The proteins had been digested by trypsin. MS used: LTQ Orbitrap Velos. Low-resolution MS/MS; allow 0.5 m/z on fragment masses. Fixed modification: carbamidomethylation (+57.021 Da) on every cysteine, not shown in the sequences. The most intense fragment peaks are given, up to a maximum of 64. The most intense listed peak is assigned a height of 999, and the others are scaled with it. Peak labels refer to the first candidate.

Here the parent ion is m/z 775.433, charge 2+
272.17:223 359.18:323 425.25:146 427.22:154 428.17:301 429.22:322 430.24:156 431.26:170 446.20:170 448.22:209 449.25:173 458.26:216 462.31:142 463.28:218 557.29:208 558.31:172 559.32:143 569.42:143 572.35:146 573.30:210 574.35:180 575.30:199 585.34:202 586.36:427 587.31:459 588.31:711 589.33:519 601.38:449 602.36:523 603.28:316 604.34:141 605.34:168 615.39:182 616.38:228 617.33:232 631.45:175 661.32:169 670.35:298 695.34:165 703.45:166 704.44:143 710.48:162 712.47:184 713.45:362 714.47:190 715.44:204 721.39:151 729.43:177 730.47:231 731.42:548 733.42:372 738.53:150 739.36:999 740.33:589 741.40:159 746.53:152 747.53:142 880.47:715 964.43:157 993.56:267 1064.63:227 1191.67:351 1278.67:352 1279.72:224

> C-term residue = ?
Arginine, i.e. R.

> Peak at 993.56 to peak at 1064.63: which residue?
The residue mass of alanine (A) is 71.04, which matches the gap of 71.07.

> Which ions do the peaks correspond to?
272.17 y(2) | 359.18 y(3) | 458.26 y(4) | 586.36 y(5) | 733.42 y(6) | 880.47 y(7) | 993.56 y(8) | 1064.63 y(9) | 557.29 b(6) | 670.35 b(7) | 964.43 b(9) | 1191.67 b(11) | 1278.67 b(12) | 715.44 y(6)-H2O | 1279.72 b(12) isotope

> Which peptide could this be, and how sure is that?
IIGAMAIFFQVSPR (confident)

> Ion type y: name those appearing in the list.
y2, y3, y4, y5, y6, y7, y8 and y9.

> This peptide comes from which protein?
Receptor-type tyrosine-protein phosphatase gamma (PTPRG, P23470), residues 196 to 209.

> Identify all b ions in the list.
b6, b7, b9, b11 and b12.

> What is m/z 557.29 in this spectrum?
m/z 557.29 is due to b(6), that is, the first 6 residues (IIGAMA), charge 1+.